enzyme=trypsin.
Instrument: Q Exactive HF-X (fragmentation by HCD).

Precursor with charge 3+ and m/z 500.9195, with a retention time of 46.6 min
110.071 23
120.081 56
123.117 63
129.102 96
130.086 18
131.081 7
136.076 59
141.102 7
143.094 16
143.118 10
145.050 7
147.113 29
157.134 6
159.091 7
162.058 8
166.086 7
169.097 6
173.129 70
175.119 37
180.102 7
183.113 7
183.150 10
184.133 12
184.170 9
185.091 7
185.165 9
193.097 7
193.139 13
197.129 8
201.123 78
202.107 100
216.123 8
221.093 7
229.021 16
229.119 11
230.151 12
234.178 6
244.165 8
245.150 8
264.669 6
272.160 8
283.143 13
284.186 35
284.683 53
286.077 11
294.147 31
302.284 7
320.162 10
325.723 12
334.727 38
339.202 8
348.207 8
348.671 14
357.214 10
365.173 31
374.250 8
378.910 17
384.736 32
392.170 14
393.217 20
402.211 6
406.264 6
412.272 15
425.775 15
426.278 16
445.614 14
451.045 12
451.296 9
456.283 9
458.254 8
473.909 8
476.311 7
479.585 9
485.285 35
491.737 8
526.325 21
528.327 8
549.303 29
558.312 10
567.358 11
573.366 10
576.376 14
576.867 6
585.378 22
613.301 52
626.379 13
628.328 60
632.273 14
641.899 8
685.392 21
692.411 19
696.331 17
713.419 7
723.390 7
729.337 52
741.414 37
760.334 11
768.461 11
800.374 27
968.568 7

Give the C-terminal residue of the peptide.
Lysine, written K.

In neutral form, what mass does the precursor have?
That works out to 1499.737 Da: (m/z − 1.00728) × 3.

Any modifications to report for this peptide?
Yes, oxidation on M8 and oxidation on M12.

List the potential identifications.
KVEVGDLM[+15.9949]GYVM[+15.9949]K
Assignment confidence: near certain, 99%

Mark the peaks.
y1-18 at 129.102, y1-17 at 130.086, imm Y at 136.076, y1 at 147.113, y2-64 at 230.151, y2 at 294.147, b3-18 at 339.202, b3 at 357.214, y3 at 393.217, b4 at 456.283, prec-64(3+) at 479.585, y5-64 at 549.303, y5 at 613.301, b6 at 628.328, a7 at 713.419, b7 at 741.414, y6 at 760.334

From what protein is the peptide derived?
Uncharacterized protein (Esi_0035_0078, D7FYU6), residues 67 to 79.

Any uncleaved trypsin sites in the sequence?
1: after K1.